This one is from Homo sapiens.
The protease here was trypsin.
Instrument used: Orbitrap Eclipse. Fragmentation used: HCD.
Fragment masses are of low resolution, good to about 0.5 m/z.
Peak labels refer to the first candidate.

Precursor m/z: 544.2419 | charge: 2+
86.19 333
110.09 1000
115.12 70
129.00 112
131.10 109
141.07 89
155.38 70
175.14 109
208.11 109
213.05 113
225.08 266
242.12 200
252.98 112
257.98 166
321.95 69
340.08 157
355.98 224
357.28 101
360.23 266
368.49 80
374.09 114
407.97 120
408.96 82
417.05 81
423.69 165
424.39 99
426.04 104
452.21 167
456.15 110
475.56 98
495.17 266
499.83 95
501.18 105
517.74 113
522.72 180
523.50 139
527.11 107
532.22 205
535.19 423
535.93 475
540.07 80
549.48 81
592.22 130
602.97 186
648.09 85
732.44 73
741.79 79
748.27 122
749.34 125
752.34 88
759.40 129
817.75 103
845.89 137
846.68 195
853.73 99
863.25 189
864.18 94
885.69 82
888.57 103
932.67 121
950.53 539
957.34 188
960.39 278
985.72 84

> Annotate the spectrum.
{"y1": 175.14, "y4": 532.22, "y6": 748.27, "y7": 863.25, "y8": 950.53, "b2": 225.08, "b3": 340.08, "b3-H2O": 321.95, "prec-H2O^2+": 535.19, "y7 13C": 864.18}

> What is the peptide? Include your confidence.
HSDTDQQTR (99%)